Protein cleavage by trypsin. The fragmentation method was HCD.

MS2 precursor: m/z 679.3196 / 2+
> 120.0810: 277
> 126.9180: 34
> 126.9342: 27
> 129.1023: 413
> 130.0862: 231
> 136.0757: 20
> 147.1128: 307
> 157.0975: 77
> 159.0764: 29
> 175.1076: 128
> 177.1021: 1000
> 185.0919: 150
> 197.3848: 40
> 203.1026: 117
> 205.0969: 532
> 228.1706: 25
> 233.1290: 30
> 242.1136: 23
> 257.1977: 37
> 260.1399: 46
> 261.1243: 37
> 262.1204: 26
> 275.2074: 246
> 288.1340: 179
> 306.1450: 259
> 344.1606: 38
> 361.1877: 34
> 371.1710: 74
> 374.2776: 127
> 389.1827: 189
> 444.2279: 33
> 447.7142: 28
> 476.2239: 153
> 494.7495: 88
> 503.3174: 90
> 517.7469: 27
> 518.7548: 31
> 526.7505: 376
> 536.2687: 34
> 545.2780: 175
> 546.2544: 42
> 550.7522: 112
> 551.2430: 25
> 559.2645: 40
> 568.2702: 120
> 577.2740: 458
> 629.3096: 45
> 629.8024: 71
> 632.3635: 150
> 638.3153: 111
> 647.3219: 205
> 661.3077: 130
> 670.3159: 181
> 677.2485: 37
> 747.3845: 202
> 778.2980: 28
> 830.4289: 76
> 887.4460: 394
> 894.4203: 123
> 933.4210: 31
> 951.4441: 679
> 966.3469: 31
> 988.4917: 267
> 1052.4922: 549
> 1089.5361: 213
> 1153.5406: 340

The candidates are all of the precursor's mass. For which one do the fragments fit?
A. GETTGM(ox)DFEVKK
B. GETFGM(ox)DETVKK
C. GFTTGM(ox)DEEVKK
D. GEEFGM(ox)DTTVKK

C, GFTTGM(ox)DEEVKK. How many b and y ions does each candidate match? 4 for A, 3 for B, 16 for C and 3 for D.

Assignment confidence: 0.99
Interpreted peaks: {"120.0810": "imm. F", "129.1023": "y1-H2O", "130.0862": "y1-NH3", "147.1128": "y1", "159.0764": "int. TG", "175.1076": "int. TT-CO", "177.1021": "a2", "185.0919": "int. TT-H2O", "203.1026": "int. TT", "205.0969": "b2", "228.1706": "int. VK", "257.1977": "y2-H2O", "275.2074": "y2", "288.1340": "b3-H2O", "306.1450": "b3", "374.2776": "y3", "389.1827": "b4-H2O", "444.2279": "y8-CH4SO^2", "447.7142": "y7^2", "476.2239": "y8^2", "494.7495": "y9-CH4SO^2", "503.3174": "y4", "517.7469": "y9-H2O^2", "526.7505": "y9^2", "545.2780": "y10-CH4SO^2", "568.2702": "y10-H2O^2", "577.2740": "y10^2", "632.3635": "y5", "647.3219": "precursor-CH4SO^2", "670.3159": "precursor-H2O^2", "747.3845": "y6", "830.4289": "y7-CH4SO", "887.4460": "y8-CH4SO", "894.4203": "y7", "951.4441": "y8", "966.3469": "b9-H2O", "988.4917": "y9-CH4SO", "1052.4922": "y9", "1089.5361": "y10-CH4SO", "1153.5406": "y10"}